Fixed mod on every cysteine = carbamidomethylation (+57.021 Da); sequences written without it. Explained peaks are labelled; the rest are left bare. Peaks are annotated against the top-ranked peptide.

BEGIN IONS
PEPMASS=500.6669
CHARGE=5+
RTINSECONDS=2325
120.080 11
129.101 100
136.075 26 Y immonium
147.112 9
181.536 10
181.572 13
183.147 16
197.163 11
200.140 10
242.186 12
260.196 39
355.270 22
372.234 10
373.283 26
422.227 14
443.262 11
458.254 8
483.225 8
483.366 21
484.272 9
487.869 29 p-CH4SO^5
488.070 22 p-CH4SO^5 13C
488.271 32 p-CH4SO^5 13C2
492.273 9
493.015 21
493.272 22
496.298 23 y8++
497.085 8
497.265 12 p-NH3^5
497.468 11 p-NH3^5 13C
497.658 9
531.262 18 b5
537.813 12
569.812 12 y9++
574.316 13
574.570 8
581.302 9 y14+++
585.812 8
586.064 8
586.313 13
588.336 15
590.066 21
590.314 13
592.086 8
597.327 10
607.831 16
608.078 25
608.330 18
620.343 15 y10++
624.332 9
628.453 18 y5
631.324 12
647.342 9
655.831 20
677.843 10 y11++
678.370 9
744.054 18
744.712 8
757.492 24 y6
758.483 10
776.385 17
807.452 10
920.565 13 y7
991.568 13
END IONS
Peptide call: AAKMEVKKCVDTM[Oxidation]AYEKRVLI
Confidence in the match: fairly high, 90%
Modifications: oxidation on M13 | Theoretical neutral mass: 2498.3059 Da | Precursor error: -3.1 ppm | Intensity explained: 27% | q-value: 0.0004 | Protein's organism: Homo sapiens | Precursor neutral mass: 2498.298 Da

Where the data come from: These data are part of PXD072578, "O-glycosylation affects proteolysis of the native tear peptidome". Derived from Homo sapiens. Sample conditions: material: tear fluid; extract: endogenous peptides (10 kDa filtrate). A protease was not used on the sample before the peptides were measured. Spectra were acquired by HCD fragmentation; the instrument was Orbitrap Eclipse.